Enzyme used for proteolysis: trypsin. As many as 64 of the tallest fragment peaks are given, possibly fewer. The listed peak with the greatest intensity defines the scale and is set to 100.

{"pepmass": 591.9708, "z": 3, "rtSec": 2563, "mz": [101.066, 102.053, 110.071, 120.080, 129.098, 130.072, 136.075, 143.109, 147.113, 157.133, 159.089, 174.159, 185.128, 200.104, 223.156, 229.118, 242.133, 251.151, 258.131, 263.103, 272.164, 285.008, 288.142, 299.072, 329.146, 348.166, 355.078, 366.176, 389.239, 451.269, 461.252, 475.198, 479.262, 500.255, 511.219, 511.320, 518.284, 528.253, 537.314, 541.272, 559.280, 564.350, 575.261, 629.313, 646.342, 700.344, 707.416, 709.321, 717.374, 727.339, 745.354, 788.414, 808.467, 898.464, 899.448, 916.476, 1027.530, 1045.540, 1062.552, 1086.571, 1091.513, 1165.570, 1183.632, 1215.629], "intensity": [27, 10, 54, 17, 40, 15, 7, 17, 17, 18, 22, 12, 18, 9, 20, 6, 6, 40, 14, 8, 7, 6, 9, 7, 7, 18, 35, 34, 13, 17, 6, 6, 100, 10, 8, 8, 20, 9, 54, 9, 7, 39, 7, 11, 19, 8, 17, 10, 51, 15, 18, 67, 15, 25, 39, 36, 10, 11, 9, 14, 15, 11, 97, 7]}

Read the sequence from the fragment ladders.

The uncharged mass of the precursor at m/z 591.9708 (3+) is 1772.891 Da.

We read the y series from the C-terminus, starting from water plus a proton (19.018):
y1 147.113: +128.095 = K
y3 389.239: +242.126 = tentatively E + L/I, or K + N, order unknown
y4 518.284: +129.045 = E
y5 646.342: +128.058 = Q
y6 717.374: +71.032 = A
y7 788.414: +71.040 = A
y8 916.476: +128.062 = Q
y10 1086.571: +170.095 = tentatively A + V, or G + L/I, order unknown
y11 1215.629: +129.058 = E
The gap from the last y ion to the whole peptide (MH+) is 558.27, which corresponds to a stretch that the mass alone does not identify

The b series is read from the N-terminus and starts from a proton (1.007):
b2 185.128: +184.121 = tentatively A + L/I, order unknown
b3 272.164: +87.036 = S
b5 559.280: +287.116 = tentatively T + W, order unknown
b 745.354: +186.074 = tentatively W, or A + D, or E + G, order unknown

b 745.354 plus y 1086.571 differs from the neutral mass plus two protons by 57.02 = G
b 745.354 plus y 916.476 differs from the neutral mass plus two protons by 113.08 = L/I

Reading, N- to C-terminus: (184.121 Da)S(287.116 Da)EGLQAAQE(242.126 Da)K (unresolved stretches are given as masses). Mass does not tell L from I, so L stands for either.

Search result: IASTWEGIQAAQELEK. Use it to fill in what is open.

Gap 184.121 -> IA (184.121)
Gap 287.116 -> TW (287.127)
Gap 242.126 -> LE (242.127)
Whole peptide: calculated 1772.894 Da, measured 1772.891.

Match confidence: 99%
Peaks accounted for: 147.113 y(1)+ | 157.133 a(2)+ | 159.089 imm W | 185.128 b(2)+ | 272.164 b(3)+ | 329.146 int. AQE | 389.239 y(3)+ | 518.284 y(4)+ | 541.272 b(5)-H2O+ | 559.280 b(5)+ | 629.313 y(5)-NH3+ | 646.342 y(5)+ | 700.344 y(6)-NH3+ | 717.374 y(6)+ | 727.339 b(7)-H2O+ | 745.354 b(7)+ | 788.414 y(7)+ | 898.464 y(8)-H2O+ | 899.448 y(8)-NH3+ | 916.476 y(8)+ | 1086.571 y(10)+ | 1215.629 y(11)+